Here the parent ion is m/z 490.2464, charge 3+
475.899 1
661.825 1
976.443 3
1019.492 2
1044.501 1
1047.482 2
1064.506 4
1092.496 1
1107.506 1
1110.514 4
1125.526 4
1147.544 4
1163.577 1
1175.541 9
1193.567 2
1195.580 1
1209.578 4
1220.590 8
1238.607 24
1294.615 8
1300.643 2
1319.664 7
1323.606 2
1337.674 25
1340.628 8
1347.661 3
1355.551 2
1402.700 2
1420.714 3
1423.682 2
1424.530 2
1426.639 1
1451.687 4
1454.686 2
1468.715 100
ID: MVIITGPPEAQFK and a potassium ion in place of a proton (+37.956 Da), position not fixed by the fragments (90%)
Peaks accounted for: 976.443 (b9), 1019.492 (a10), 1047.482 (b10), 1107.506 (y10-18), 1125.526 (y10), 1147.544 (a11), 1175.541 (b11), 1220.590 (y11-18), 1238.607 (y11), 1319.664 (y12-18), 1337.674 (y12), 1468.715 (p)

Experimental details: Species: Homo sapiens. The study asks how hypoxia promotes glycolysis beyond HIF-1-driven transcription of glycolytic enzymes. Rate-limiting glycolytic enzymes were immunoprecipitated from Caco-2 intestinal epithelial cells kept in normoxia or hypoxia (1% O2), and their interactomes were analysed by mass spectrometry. Sample details: strain: Caco-2; material: cells. The protease used was trypsin. Recorded on Q Exactive. Fragments with a clear isotope pattern were recalculated as singly charged ions.